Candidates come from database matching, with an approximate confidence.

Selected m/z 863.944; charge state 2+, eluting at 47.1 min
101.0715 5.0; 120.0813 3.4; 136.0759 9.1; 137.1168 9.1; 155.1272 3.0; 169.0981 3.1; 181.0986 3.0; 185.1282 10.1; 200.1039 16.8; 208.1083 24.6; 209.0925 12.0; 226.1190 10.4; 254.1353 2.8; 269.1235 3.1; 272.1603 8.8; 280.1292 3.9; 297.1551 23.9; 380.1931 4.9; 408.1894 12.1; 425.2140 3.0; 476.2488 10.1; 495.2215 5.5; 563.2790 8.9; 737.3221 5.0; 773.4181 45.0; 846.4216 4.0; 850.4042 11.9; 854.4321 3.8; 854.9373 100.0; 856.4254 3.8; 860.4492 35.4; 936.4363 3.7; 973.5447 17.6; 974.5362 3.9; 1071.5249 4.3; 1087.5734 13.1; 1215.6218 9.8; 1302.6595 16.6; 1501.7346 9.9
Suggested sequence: QPAQSQNLSPLSGFSR[+10.0083]
Confidence in the match: 0.99
Runners-up: none
Monoisotopic mass: 1725.8674 Da | Explained intensity: 89% | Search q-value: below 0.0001 | Source protein: Cingulin (CGN, Q9P2M7)
Explained peaks: 101.0715 (a1), 120.0813 (imm F), 169.0981 (int. PA), 185.1282 (y1), 200.1039 (int. AQ), 208.1083 (b2-H2O), 209.0925 (b2-NH3), 226.1190 (b2), 272.1603 (y2), 280.1292 (b3-NH3), 297.1551 (b3), 408.1894 (b4-NH3), 425.2140 (b4), 476.2488 (y4), 495.2215 (b5-NH3), 563.2790 (y5), 737.3221 (b7-NH3), 773.4181 (y7), 850.4042 (b8-NH3), 854.9373 (prec-H2O²⁺), 860.4492 (y8), 936.4363 (b9-H2O), 973.5447 (y9), 1087.5734 (y10), 1215.6218 (y11), 1302.6595 (y12), 1501.7346 (y14)

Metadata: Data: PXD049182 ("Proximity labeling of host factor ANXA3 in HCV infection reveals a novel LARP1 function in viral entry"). The study looks for host proteins near annexin A3 (ANXA3) in hepatitis C virus-infected hepatoma cells, using BioID2 proximity labeling with SILAC quantification. ANXA3-BioID2 or BioID2-only cells, HCV-infected or uninfected, were biotin-labeled. Experimental condition: organism: Homo sapiens; hepatitis C virus; strain: Huh7.5; material: cell lysate streptavidin pull-down; extract: biotinylated proteins, streptavidin enrichment, in-gel trypsin digest. Digestion protease: trypsin. Instrument = Q Exactive; fragmentation = HCD.